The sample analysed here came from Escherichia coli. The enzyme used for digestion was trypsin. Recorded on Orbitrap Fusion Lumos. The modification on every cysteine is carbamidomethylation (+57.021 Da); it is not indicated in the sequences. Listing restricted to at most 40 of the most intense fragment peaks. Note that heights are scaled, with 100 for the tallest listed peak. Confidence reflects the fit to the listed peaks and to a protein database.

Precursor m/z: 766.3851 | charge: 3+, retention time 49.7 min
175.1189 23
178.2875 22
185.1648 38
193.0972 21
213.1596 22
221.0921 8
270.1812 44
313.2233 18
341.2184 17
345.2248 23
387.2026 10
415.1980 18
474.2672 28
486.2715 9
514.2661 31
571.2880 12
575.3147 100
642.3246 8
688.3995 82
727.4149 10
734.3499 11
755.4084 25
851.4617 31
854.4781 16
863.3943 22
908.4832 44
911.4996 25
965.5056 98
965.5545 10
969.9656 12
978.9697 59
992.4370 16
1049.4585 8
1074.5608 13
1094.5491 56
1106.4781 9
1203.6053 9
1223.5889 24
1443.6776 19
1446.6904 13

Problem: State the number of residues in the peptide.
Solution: Its length is 22 residues.

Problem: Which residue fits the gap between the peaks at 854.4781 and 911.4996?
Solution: The spacing comes out at 57.0215. That corresponds to glycine (G), residue mass 57.0215.

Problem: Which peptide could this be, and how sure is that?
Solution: LVGAPPGYVGYEEGGYLTEAVR 99%

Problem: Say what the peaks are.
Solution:
- 575.3147: y5
- 965.5056: y9
- 688.3995: y6
- 978.9697: y18(2+)
- 1094.5491: y10
- 270.1812: b3
- 908.4832: y8
- 185.1648: a2
- 514.2661: PPGYV internal
- 851.4617: y7
- 474.2672: y4
- 911.4996: b10
- 755.4084: b8
- 1223.5889: y11
- 345.2248: y3
- 175.1189: y1
- 213.1596: b2
- 193.0972: GY-CO internal
- 1443.6776: y13
- 313.2233: a4
- 415.1980: PPGY internal
- 341.2184: b4
- 854.4781: b9
- 1446.6904: b15
- 1074.5608: b11
- 571.2880: PPGYVG internal
- 969.9656: y18-H2O(2+)
- 727.4149: a8
- 1203.6053: b12
- 221.0921: GY internal

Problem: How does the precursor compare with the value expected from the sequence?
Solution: Theoretical m/z = 766.3865, thus error = -1.8 ppm.

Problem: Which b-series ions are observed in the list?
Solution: b2, b3, b4, b8, b9, b10, b11, b12 and b15.